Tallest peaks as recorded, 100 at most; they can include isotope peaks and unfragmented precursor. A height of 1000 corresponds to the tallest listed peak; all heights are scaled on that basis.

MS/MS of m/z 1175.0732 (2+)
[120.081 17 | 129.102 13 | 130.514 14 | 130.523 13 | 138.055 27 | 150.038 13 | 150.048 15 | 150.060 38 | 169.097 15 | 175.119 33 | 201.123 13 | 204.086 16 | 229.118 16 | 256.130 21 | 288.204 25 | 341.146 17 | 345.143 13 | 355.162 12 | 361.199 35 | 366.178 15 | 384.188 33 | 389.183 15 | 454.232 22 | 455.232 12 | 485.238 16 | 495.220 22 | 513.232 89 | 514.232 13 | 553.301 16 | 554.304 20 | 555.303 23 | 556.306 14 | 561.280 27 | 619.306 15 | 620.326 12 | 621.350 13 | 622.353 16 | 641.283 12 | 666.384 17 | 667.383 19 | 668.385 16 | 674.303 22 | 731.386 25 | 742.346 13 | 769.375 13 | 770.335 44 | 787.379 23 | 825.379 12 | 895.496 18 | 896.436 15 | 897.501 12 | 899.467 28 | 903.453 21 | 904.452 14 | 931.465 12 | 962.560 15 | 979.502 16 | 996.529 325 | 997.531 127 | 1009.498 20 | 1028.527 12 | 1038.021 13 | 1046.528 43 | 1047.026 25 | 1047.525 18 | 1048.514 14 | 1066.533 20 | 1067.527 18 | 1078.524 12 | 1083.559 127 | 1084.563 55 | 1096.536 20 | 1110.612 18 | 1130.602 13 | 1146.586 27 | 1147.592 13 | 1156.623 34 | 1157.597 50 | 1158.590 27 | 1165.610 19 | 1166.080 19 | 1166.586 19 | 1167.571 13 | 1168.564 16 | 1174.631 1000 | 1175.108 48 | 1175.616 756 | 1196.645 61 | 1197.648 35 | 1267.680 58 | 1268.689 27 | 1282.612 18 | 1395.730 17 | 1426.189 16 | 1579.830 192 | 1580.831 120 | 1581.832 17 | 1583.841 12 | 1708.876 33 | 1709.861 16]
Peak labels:
mz,ion
169.097,int(AP)
175.119,y1
201.123,int(LS)
256.130,int(PAS)
345.143,int(SQE)
355.162,b4
361.199,y2
384.188,int(PASQ)
485.238,a6
495.220,b6-H2O
513.232,b6
514.232,b6 13C
561.280,y4
641.283,b7
731.386,y6
770.335,b8
899.467,y8
979.502,y9-NH3
996.529,y9
997.531,y9 13C
1038.021,y20-NH3++
1046.528,y20++
1047.026,y20++ 13C
1047.525,y20++ 13C2
1066.533,y10-NH3
1083.559,y10
1084.563,y10 13C
1166.080,prec-H2O++
1166.586,prec-H2O++ 13C
1196.645,y11
1197.648,y11 13C
1267.680,y12
1268.689,y12 13C
1395.730,y13
1579.830,y15
1580.831,y15 13C
1581.832,y15 13C2
1708.876,y16
Top candidate: DAAPASQEPSQALSPPAGLAEWR (99%)
Chemical formula: C102H157N29O35 | From protein: Acyl-coenzyme A diphosphatase NUDT19 (Nudt19, P11930) | Protein's organism: Mus musculus | Order not shown by the fragments: D1-A3, A5-S6, P9-S10, P16-A17, G18-L19, A20-E21

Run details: Sample species: Mus musculus. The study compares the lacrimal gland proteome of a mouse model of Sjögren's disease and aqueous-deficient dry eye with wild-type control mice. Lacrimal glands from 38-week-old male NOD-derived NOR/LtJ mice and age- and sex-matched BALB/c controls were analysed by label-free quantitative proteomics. The sample: material: lacrimal gland; strain: BALB/c; health: healthy control; time: 38 weeks of age; extract: urea lysate, S-Trap tryptic digest. The protease used was trypsin. The peptide ions were fragmented by HCD; the mass spectrometer was Orbitrap Fusion ETD.